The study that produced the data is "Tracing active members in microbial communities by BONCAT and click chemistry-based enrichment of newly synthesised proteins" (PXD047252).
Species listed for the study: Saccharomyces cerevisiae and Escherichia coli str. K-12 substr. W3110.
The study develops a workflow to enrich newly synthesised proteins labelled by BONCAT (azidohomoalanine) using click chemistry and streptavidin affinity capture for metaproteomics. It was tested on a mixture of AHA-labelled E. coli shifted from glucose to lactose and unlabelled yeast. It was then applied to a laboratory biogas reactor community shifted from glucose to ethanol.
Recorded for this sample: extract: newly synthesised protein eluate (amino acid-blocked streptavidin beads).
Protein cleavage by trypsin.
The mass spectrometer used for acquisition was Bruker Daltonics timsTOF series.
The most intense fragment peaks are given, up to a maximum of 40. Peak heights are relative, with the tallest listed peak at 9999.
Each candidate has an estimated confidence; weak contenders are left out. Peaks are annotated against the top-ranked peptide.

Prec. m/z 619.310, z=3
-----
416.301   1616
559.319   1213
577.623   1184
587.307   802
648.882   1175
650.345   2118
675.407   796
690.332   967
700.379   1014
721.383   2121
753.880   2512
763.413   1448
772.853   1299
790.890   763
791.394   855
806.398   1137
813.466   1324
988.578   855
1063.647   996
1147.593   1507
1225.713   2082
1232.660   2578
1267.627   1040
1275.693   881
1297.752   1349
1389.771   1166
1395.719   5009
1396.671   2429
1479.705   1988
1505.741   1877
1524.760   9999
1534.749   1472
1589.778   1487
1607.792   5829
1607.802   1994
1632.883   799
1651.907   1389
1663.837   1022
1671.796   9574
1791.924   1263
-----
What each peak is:
416.30  y3
559.32  y9(2+)
753.88  y12-H2O(2+)
988.58  y8
1232.66  y10
1395.72  y11
1524.76  y12
1607.80  y13-CH4SO
1671.80  y13
Match: ALM[Oxidation]EYDESLRSELRK - 99%
Modifications: oxidation on M3
Calculated monoisotopic mass: 1854.9146 Da
Backbone bonds with an ion: 7 of 14
Protein: Small ribosomal subunit protein uS9 (rpsI, P0A7X5)
Species: Escherichia coli
Observed mass: 1854.908 Da